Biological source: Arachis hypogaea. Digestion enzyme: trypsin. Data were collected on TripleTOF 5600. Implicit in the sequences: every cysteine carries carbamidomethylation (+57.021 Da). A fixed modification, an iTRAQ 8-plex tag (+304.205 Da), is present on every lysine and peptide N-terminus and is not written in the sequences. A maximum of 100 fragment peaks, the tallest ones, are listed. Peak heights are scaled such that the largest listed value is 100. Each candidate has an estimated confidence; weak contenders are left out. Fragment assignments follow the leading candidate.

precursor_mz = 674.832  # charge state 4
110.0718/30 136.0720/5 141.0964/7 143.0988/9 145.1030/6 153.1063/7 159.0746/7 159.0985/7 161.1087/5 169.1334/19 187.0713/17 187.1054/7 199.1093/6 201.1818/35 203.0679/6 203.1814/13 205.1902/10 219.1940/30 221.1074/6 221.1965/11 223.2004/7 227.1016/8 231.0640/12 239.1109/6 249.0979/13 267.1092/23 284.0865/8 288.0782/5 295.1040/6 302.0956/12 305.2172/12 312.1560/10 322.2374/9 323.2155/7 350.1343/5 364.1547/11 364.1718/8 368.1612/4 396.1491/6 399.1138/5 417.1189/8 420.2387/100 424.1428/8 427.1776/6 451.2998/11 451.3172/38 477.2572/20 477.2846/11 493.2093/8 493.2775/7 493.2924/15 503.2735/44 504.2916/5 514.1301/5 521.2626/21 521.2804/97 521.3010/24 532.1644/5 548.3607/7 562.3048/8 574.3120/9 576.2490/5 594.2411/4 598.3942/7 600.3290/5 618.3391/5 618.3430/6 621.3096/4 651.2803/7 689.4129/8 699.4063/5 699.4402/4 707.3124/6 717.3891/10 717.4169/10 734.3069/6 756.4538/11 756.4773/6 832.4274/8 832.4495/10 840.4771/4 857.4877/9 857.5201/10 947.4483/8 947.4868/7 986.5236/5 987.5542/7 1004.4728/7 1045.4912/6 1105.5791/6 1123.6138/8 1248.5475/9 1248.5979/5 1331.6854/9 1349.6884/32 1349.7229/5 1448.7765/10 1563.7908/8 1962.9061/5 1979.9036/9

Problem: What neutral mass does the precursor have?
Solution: Multiplying (m/z − 1.00728) by 4 gives a neutral mass of 2695.299 Da.

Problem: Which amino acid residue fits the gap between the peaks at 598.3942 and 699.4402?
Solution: The step is 101.0460; threonine (T) has residue mass 101.0477 and matches it.

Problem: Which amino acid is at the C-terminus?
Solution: That is lysine (K).

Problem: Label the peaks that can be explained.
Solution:
H immonium 110.0718
int TG 159.0746
int GE 187.0713
int TP 199.1093
int PE 227.1016
int EH-28 239.1109
int EH-18 249.0979
int EH 267.1092
int DGE-18 284.0865
int DGE 302.0956
int PVD 312.1560
int EHE 396.1491
b1 420.2387
y1 451.3172
a2 493.2924
b2-18 503.2735
b2 521.2804
y7^2 562.3048
y2 598.3942
b3-18 600.3290
b3 618.3391
a4 689.4129
b4-18 699.4063
y3 699.4402
b4 717.4169
y4 756.4538
b5 832.4274
y5-17 840.4771
y5 857.4877
b6 947.4483
b7 1004.4728
y7-18 1105.5791
y7 1123.6138
b9 1248.5475
y9-18 1331.6854
y9 1349.6884
y10 1448.7765
y11 1563.7908
y15-17 1962.9061
y15 1979.9036

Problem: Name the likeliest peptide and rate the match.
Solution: DTPVDDGEDVPEHETGTFK (0.99)

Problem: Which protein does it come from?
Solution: RanBD1 domain-containing protein (Ahy_A07g037366, A0A445CIJ3), residues 23 to 41.

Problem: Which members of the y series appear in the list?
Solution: y1, y2, y3, y4, y5, y7, y9, y10, y11 and y15.